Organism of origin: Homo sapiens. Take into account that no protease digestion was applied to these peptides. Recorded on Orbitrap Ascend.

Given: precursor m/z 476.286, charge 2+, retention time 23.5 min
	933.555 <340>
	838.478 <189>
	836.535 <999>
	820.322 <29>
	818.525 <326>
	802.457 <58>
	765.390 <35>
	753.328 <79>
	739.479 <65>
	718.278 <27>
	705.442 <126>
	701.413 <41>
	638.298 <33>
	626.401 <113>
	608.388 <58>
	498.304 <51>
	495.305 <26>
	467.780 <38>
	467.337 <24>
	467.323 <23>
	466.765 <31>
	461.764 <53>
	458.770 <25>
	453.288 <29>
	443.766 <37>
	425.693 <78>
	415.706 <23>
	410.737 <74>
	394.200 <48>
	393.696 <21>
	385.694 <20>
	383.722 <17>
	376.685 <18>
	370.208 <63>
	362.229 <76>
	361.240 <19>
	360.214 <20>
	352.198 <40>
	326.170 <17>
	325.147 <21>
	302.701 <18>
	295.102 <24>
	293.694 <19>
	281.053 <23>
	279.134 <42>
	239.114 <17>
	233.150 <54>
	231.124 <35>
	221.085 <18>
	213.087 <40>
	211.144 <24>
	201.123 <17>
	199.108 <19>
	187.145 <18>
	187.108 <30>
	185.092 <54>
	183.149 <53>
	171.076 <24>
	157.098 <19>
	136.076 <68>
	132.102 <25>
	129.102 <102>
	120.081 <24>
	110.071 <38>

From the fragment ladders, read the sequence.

The precursor has m/z 476.286 and charge 2+, which gives a neutral mass of 950.557 Da.

y ions read from the C-terminal end; the starting point is water plus a proton (19.018):
y1 132.102: +113.084 = L/I
y2 233.150: +101.048 = T
y3 370.208: +137.058 = H
y4 498.304: +128.096 = K
y5 626.401: +128.097 = K
y6 739.479: +113.078 = L/I
y7 836.535: +97.056 = P
Last y ion to whole peptide (MH+): 115.03 = D

b fragments, read from the N-terminus, starting with one proton (1.007):
b2 213.087: +212.080 = possibly D + P (order not shown)
b3 326.170: +113.083 = L/I

The peptide comes out as DPLKKHTL, calculated mass 950.555 Da. Telling L from I takes more than these masses.

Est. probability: 99%
Annotated peaks: 836.535 y(7)+, 818.525 y(7)-H2O+, 705.442 internal PLKKHT, 626.401 y(5)+, 410.737 b(7)++, 739.479 y(6)+, 370.208 y(3)+, 608.388 y(5)-H2O+, 802.457 b(7)-H2O+, 185.092 a(2)+, 233.150 y(2)+, 183.149 internal PL-CO, 498.304 y(4)+, 701.413 b(6)-H2O+, 352.198 y(3)-H2O+, 213.087 b(2)+, 110.071 immonium H, 495.305 internal KKHT, 132.102 y(1)+, 467.337 internal PLKK, 211.144 internal PL, 360.214 b(6)++, 361.240 y(6)-H2O++, 326.170 b(3)+, 239.114 internal HT